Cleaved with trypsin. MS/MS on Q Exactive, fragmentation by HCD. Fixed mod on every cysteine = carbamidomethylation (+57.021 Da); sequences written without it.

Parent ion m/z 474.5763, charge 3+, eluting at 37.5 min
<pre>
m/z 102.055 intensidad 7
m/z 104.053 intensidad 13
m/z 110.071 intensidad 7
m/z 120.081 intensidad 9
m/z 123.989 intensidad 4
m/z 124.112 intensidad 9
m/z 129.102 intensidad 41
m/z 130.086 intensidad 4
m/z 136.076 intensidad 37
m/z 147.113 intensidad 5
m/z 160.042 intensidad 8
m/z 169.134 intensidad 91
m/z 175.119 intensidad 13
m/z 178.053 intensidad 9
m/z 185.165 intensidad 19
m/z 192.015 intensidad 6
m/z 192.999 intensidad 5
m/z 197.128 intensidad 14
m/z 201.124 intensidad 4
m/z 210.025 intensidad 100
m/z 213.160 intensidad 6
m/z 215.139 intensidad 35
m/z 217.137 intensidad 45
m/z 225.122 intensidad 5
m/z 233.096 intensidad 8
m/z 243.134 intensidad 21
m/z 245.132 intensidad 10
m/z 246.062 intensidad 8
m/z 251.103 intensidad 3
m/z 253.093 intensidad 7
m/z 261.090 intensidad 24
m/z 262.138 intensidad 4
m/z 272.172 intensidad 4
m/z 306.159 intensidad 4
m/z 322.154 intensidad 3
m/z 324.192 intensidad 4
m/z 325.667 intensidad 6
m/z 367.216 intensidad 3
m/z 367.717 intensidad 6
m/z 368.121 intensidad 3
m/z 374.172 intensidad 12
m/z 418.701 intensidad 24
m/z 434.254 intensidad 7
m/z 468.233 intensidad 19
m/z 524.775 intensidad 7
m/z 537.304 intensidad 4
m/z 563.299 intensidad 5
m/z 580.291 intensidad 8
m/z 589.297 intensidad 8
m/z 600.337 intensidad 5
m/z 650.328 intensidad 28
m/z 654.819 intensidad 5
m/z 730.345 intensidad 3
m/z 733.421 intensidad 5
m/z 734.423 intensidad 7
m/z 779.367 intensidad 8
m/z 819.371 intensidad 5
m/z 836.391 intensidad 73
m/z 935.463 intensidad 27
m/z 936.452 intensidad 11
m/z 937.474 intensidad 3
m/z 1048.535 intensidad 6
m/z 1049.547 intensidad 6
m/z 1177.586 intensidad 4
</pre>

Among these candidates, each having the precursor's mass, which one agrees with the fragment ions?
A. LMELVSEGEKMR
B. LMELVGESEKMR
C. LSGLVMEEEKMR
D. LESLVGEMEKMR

Which one? B, LMELVGESEKMR. Totals of matched b and y ions: 15 for A, 18 for B, 6 for C and 6 for D.

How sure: near certain, 99%
Peaks accounted for:
- immonium E, 102.06
- immonium M, 104.05
- y1, 175.12
- a2, 217.14
- b2, 245.13
- y2, 306.16
- y5(2+), 325.67
- b3, 374.17
- y7(2+), 418.70
- y3, 434.25
- y8(2+), 468.23
- y9(2+), 524.78
- y4, 563.30
- y10-H2O(2+), 580.29
- y10(2+), 589.30
- y5, 650.33
- y11(2+), 654.82
- y6, 779.37
- y7-NH3, 819.37
- y7, 836.39
- y8, 935.46
- y9, 1048.54
- y9+i, 1049.55
- y10, 1177.59